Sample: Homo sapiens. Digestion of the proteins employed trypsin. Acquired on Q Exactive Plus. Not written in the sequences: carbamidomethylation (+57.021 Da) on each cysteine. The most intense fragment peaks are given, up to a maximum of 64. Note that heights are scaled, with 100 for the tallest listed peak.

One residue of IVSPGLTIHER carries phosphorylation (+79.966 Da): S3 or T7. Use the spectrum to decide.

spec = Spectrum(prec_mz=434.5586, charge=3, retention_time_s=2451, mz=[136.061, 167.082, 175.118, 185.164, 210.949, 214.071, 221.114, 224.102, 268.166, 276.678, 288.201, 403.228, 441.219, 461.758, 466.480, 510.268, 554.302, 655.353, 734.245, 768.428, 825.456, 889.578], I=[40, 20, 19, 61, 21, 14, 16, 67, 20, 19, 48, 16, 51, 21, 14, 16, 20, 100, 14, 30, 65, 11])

Ion(s) y5+ at 655.353, y6+ at 768.428 and y7+ at 825.456: match for S3, no match for T7. The position is S3, as in IVS[+79.9663]PGLTIHER.

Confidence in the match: 0.99
Interpreted peaks: 655.353 = y5+; 825.456 = y7+; 185.164 = a2+; 441.219 = y3+; 768.428 = y6+; 461.758 = y8++; 554.302 = y4+; 268.166 = internal PGL; 175.118 = y1+; 221.114 = y3++